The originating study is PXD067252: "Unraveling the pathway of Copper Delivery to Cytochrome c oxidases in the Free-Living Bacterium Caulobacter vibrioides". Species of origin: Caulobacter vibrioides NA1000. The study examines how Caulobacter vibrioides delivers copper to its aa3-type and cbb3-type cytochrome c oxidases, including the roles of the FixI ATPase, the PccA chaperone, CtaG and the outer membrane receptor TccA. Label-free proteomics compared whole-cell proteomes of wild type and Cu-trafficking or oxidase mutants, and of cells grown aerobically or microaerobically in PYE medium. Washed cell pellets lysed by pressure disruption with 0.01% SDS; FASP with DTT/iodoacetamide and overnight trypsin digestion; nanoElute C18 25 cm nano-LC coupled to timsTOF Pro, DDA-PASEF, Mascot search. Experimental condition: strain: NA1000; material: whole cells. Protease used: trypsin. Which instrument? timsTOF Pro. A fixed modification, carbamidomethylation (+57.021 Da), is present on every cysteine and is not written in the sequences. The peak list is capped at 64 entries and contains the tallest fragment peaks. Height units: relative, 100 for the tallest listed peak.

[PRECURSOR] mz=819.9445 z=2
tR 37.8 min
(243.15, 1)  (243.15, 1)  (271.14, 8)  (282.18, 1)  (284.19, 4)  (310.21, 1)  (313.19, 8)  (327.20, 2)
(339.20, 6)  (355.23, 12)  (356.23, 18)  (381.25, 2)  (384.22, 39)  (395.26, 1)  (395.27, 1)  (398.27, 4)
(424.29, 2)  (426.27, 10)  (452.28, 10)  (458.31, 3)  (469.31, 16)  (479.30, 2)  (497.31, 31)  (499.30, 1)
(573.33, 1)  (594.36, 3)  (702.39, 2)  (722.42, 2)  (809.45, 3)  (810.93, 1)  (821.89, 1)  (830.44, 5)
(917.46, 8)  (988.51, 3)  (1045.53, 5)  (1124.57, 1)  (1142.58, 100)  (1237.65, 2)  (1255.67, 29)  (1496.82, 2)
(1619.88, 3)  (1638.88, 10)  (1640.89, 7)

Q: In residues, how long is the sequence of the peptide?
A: Residues: 18.

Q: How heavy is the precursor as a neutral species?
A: Subtract 1.00728 from the m/z and multiply the result by 2: 1637.874 Da.

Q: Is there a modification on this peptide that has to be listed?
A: Nope.

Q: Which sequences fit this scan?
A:
1) AAAGILPGASGAEDVLAR 99%

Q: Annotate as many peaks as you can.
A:
243.15 → a4
271.14 → b4
313.19 → internal AAGI
339.20 → internal LPGA
355.23 → internal AGIL
356.23 → a5
381.25 → internal GILP
384.22 → b5
458.31 → y4
469.31 → a6
479.30 → b6-H2O
497.31 → b6
573.33 → y5
594.36 → b7
702.39 → y6
722.42 → b9
809.45 → b10
810.93 → parent-H2O(2+)
830.44 → y8
917.46 → y9
988.51 → y10
1045.53 → y11
1124.57 → y12-H2O
1142.58 → y12
1237.65 → y13-H2O
1255.67 → y13
1496.82 → y16
1638.88 → parent